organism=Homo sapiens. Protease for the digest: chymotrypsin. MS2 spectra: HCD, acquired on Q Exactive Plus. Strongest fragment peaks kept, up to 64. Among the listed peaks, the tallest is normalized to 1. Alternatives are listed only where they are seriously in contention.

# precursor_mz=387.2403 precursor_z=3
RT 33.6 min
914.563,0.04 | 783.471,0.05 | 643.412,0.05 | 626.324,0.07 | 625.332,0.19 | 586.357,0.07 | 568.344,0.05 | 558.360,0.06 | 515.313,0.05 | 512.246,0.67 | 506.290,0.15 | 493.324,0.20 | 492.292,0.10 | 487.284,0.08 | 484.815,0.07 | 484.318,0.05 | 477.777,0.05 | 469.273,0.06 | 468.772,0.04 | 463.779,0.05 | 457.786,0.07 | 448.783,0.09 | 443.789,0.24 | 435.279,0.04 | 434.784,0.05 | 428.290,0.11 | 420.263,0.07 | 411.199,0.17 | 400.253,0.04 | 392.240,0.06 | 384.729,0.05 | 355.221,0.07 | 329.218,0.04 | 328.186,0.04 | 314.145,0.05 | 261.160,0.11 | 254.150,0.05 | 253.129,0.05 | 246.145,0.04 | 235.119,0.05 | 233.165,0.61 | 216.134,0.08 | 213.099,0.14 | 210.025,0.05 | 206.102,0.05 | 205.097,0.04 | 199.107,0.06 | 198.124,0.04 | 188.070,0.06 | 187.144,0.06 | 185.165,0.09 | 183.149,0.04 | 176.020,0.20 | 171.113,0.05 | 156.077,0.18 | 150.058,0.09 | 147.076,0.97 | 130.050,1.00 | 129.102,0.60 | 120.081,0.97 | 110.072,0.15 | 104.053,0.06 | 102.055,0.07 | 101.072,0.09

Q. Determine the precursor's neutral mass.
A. The m/z less the proton mass (1.00728), all multiplied by 3, is 1158.699 Da.

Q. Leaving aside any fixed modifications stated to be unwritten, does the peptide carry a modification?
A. No modifications to list.

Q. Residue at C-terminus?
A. The residue is glutamine (Q).

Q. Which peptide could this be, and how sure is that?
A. KSLVSKGTLVQ
P(correct): 0.99

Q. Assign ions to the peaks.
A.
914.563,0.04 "b9" | 783.471,0.05 "b8-18" | 643.412,0.05 "b6" | 626.324,0.07 "n/a" | 625.332,0.19 "n/a" | 586.357,0.07 "n/a" | 568.344,0.05 "n/a" | 558.360,0.06 "n/a" | 515.313,0.05 "b5" | 512.246,0.67 "n/a" | 506.290,0.15 "n/a" | 493.324,0.20 "n/a" | 492.292,0.10 "n/a" | 487.284,0.08 "n/a" | 484.815,0.07 "n/a" | 484.318,0.05 "n/a" | 477.777,0.05 "n/a" | 469.273,0.06 "n/a" | 468.772,0.04 "n/a" | 463.779,0.05 "y9-18(2+)" | 457.786,0.07 "b9(2+)" | 448.783,0.09 "b9-18(2+)" | 443.789,0.24 "n/a" | 435.279,0.04 "n/a" | 434.784,0.05 "n/a" | 428.290,0.11 "b4" | 420.263,0.07 "n/a" | 411.199,0.17 "n/a" | 400.253,0.04 "internal KGTL" | 392.240,0.06 "b8-18(2+)" | 384.729,0.05 "n/a" | 355.221,0.07 "n/a" | 329.218,0.04 "b3" | 328.186,0.04 "n/a" | 314.145,0.05 "n/a" | 261.160,0.11 "n/a" | 254.150,0.05 "n/a" | 253.129,0.05 "n/a" | 246.145,0.04 "y2" | 235.119,0.05 "n/a" | 233.165,0.61 "n/a" | 216.134,0.08 "b2" | 213.099,0.14 "n/a" | 210.025,0.05 "n/a" | 206.102,0.05 "n/a" | 205.097,0.04 "n/a" | 199.107,0.06 "b2-17" | 198.124,0.04 "b2-18" | 188.070,0.06 "n/a" | 187.144,0.06 "n/a" | 185.165,0.09 "n/a" | 183.149,0.04 "n/a" | 176.020,0.20 "n/a" | 171.113,0.05 "n/a" | 156.077,0.18 "n/a" | 150.058,0.09 "n/a" | 147.076,0.97 "y1" | 130.050,1.00 "y1-17" | 129.102,0.60 "n/a" | 120.081,0.97 "n/a" | 110.072,0.15 "n/a" | 104.053,0.06 "n/a" | 102.055,0.07 "n/a" | 101.072,0.09 "Imm-Q"

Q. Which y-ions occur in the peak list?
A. y1 and y2.

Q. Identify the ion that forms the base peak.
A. Assignment for m/z 130.050: y1-17, i.e. the last residue (Q), charge 1+ after loss of ammonia.